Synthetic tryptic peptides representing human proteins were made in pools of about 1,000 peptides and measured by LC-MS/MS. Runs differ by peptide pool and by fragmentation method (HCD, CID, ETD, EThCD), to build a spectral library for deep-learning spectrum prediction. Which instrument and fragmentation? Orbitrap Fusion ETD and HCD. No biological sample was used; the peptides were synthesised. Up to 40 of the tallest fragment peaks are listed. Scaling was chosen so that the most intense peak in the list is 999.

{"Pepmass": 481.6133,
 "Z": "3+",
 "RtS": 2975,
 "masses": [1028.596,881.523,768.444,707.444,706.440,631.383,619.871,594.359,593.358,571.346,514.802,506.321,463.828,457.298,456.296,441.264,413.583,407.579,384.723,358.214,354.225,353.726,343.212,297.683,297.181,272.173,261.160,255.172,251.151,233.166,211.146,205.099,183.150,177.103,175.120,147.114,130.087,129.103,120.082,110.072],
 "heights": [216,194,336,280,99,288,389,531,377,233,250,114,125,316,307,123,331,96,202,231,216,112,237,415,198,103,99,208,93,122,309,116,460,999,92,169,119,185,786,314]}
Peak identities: 110.072 -> imm H, 120.082 -> imm F, 129.103 -> y1-H2O, 130.087 -> y1-NH3, 147.114 -> y1, 177.103 -> a2, 183.150 -> internal PL-CO, 205.099 -> b2, 211.146 -> internal PL, 233.166 -> internal LF-CO, 251.151 -> internal LH, 261.160 -> internal LF, 358.214 -> internal FPL, 384.723 -> y7++, 413.583 -> y11+++, 441.264 -> y8++, 514.802 -> y9++, 571.346 -> y10++, 619.871 -> y11++, 631.383 -> y6, 768.444 -> y7, 881.523 -> y8, 1028.596 -> y9
Top hit: GFPLFLHSNLGLK
Chance of being right: 0.99
Modified residues: none
Elemental formula: C70H107N17O16
Calculated monoisotopic mass: 1441.8082 Da
Mass error: +6.9 ppm
Bond coverage: 7 of 12
Order not fixed by the main ion series: G1-F2, S8-L12